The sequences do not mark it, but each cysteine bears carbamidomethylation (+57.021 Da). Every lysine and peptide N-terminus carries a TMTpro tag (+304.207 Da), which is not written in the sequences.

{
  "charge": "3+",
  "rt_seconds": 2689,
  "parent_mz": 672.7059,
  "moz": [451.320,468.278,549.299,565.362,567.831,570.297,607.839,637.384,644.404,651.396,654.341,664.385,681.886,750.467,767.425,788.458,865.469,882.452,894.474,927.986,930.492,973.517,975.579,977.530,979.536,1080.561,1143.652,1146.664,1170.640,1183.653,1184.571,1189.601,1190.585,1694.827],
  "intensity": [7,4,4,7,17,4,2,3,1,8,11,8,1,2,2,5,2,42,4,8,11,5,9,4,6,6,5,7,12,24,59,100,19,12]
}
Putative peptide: YADIDIRGQDNK 0.99
PTMs: only the fixed ones
Theoretical neutral mass: 2015.0933 Da
Precursor mass error: +1.3 ppm
Explained intensity: 23%
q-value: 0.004
Source protein: Kinase D-interacting substrate of 220 kDa (KIDINS220, Q9ULH0)
Residues: 292-303
Species: Homo sapiens
Residues the ladder does not order: A2-D3, I6-R7, G8-D10
Matched peaks:
- y_1+, 451.320
- b_1+, 468.278
- y_2+, 565.362
- y_7++, 567.831
- b_3+, 654.341
- y_9++, 681.886
- b_4+, 767.425
- y_5+, 865.469
- b_5+, 882.452
- b_6-H2O+, 977.530

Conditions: Sample origin: Homo sapiens. For digestion, trypsin was used. Data acquired on Q Exactive.